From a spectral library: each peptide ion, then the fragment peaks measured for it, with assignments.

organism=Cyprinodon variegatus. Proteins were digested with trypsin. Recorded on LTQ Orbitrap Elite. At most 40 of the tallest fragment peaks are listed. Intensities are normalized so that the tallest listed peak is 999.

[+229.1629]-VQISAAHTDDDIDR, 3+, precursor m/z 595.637
1) [255.249, 999]
2) [255.261, 825]
3) [251.248, 810]
4) [110.071, 654] (immonium H)
5) [601.388, 503]
6) [230.170, 500] (tag ion)
7) [376.276, 479]
8) [724.457, 448]
9) [175.119, 415] (y1)
10) [429.089, 397]
11) [257.268, 333]
12) [257.255, 309]
13) [849.361, 296] (y7)
14) [261.269, 257]
15) [728.451, 255] (b5)
16) [457.299, 228] (b2)
17) [657.410, 215] (b4)
18) [217.137, 184]
19) [136.076, 174]
20) [189.087, 172]
21) [102.055, 163]
22) [248.181, 162]
23) [171.076, 145]
24) [799.489, 129] (b6)
25) [258.109, 114]
26) [633.284, 113] (y5)
27) [570.382, 112] (b3)
28) [1702.415, 104]
29) [251.103, 102]
30) [518.258, 101] (y4)
31) [748.308, 100] (y6)
32) [445.691, 98]
33) [209.104, 98]
34) [1551.435, 97]
35) [173.150, 97]
36) [1491.440, 97]
37) [1523.455, 96]
38) [1723.621, 95]
39) [199.072, 94]
40) [280.167, 93]
Posterior probability: 99%

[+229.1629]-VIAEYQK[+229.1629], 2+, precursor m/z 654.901
1) [255.249, 999]
2) [230.170, 936] (tag ion)
3) [251.248, 696]
4) [255.261, 638]
5) [257.255, 410]
6) [257.268, 348]
7) [261.269, 335]
8) [329.238, 231] (b1)
9) [393.233, 182]
10) [301.244, 163] (a1)
11) [376.276, 141] (y1)
12) [642.402, 131] (b4)
13) [442.323, 120] (b2)
14) [802.469, 107]
15) [1153.675, 98]
16) [867.474, 93] (y5)
17) [513.360, 93] (b3)
18) [667.399, 86] (y3)
19) [365.238, 73]
20) [1151.667, 68]
21) [173.150, 61]
22) [186.153, 59]
23) [506.318, 59]
24) [504.334, 58] (y2)
25) [614.406, 53] (a4)
26) [801.465, 49]
27) [188.160, 48]
28) [980.560, 47] (y6)
29) [650.345, 45]
30) [796.442, 40] (y4)
31) [367.228, 39]
32) [478.324, 38]
33) [805.464, 32] (b5)
34) [175.119, 32]
35) [314.172, 31]
36) [120.081, 31]
37) [351.312, 31]
38) [429.088, 29]
39) [1150.650, 28]
40) [646.347, 27]
Posterior probability: 99%

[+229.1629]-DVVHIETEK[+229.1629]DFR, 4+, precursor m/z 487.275
1) [559.293, 999]
2) [110.071, 588] (immonium H)
3) [490.319, 543]
4) [543.334, 471] (b3)
5) [255.249, 468]
6) [251.248, 389]
7) [322.187, 357] (y2)
8) [430.250, 353]
9) [444.265, 349] (b2)
10) [253.242, 317]
11) [255.261, 308]
12) [787.434, 305]
13) [230.170, 289] (tag ion)
14) [531.298, 271]
15) [345.197, 246] (b1)
16) [755.414, 213]
17) [257.255, 197]
18) [893.493, 193]
19) [416.271, 181] (a2)
20) [257.268, 176]
21) [1153.603, 166] (y7)
22) [680.393, 160] (b4)
23) [359.213, 149]
24) [376.276, 141]
25) [270.127, 136]
26) [433.297, 129]
27) [222.124, 122]
28) [672.378, 119]
29) [261.269, 111]
30) [1266.690, 106] (y8)
31) [515.338, 98] (a3)
32) [832.424, 82]
33) [175.119, 73] (y1)
34) [102.054, 70] (immonium E)
35) [621.359, 70]
36) [644.382, 64]
37) [223.155, 63]
38) [402.255, 59]
39) [111.092, 58]
40) [139.087, 55]
Posterior probability: 99%

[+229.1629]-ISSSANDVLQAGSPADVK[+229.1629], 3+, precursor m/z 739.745
1) [904.457, 999] (b7)
2) [255.249, 508]
3) [253.242, 363]
4) [251.248, 324]
5) [230.170, 322] (tag ion)
6) [1003.527, 274] (b8)
7) [758.461, 232] (y5)
8) [675.388, 216] (b5)
9) [253.254, 202]
10) [255.261, 200]
11) [376.276, 188] (y1)
12) [475.344, 175] (y2)
13) [604.351, 167] (b4)
14) [257.268, 150]
15) [257.255, 146]
16) [261.268, 135]
17) [590.372, 120] (y3)
18) [429.089, 109]
19) [661.408, 101] (y4)
20) [902.511, 100] (y7)
21) [1116.600, 74] (b9)
22) [101.071, 66] (immonium Q)
23) [586.341, 66] (b4-H2O)
24) [284.124, 64] (int. PAD)
25) [430.286, 63] (b2)
26) [343.255, 62] (b1)
27) [973.549, 55] (y8)
28) [517.318, 46] (b3)
29) [242.150, 46] (int. LQ)
30) [647.392, 42] (a5)
31) [789.425, 41] (b6)
32) [1023.601, 34]
33) [110.071, 33]
34) [1972.468, 32]
35) [1848.807, 30]
36) [589.298, 29]
37) [884.504, 29] (y7-H2O)
38) [1324.632, 29]
39) [815.474, 29]
40) [720.886, 29]
Posterior probability: 99%